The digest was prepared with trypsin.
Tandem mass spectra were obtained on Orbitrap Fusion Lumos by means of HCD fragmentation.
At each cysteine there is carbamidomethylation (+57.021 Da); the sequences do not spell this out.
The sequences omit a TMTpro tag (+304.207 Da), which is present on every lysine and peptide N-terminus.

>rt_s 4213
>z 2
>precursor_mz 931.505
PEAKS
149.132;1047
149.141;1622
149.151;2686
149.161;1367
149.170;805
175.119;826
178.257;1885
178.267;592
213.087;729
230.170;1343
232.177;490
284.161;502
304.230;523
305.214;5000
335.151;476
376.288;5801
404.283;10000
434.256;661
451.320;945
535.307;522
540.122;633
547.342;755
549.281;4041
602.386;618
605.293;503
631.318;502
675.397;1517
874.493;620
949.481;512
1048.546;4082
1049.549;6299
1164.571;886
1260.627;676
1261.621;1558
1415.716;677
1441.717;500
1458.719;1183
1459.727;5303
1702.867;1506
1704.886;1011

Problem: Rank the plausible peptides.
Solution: VPTPN(+0.98)VSVVDLTCR, 98%

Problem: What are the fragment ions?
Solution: 175.119 is y1; 213.087 is PN(+0.98) internal; 305.214 is whole tag; 335.151 is y2; 376.288 is a1; 404.283 is b1; 549.281 is y4; 602.386 is b3; 949.481 is y8; 1048.546 is y9; 1260.627 is y11; 1458.719 is y13

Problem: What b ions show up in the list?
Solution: b1 and b3.

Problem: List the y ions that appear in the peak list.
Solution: y1, y2, y4, y8, y9, y11 and y13.

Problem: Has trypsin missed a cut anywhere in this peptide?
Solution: Zero missed sites.

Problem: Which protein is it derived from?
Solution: Glyceraldehyde-3-phosphate dehydrogenase, testis-specific (Gapdhs, Q64467), residues 339 to 352; the same sequence is also encoded elsewhere (other genes: 3).